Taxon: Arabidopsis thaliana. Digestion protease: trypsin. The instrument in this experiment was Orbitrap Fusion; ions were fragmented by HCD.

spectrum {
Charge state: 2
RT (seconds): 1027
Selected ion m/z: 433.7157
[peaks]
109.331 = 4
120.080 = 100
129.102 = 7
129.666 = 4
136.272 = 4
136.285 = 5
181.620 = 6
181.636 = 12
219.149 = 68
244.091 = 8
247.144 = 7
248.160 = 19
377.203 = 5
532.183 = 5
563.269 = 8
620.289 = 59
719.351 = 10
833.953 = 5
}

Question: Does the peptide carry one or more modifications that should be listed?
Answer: The answer is no.

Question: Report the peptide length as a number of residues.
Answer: Number of residues: 8.

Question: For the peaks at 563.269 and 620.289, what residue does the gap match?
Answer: Subtraction gives 57.020, which matches the residue mass of glycine (G) (57.021).

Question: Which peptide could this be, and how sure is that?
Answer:
1. FVGGEETK: almost certain, 99%

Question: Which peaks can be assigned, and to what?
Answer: 248.160 is y2 +TK, 377.203 is y3 +E, 563.269 is y5 +GE, 620.289 is y6 +G, 719.351 is y7 +V, 247.144 is b2 +FV, 129.102 is y1-H2O, 219.149 is a2, 244.091 is int(GGE), 120.080 is immonium F

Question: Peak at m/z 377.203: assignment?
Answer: Peak m/z 377.203 -> y3: the last 3 residues (ETK), charge 1+.

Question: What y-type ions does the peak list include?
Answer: y2, y3, y5, y6 and y7.

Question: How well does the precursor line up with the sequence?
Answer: The calculated m/z equals 433.7164; accordingly, the error equals -1.5 ppm.

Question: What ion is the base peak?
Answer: m/z 120.080, ion immonium F, the immonium ion of phenylalanine.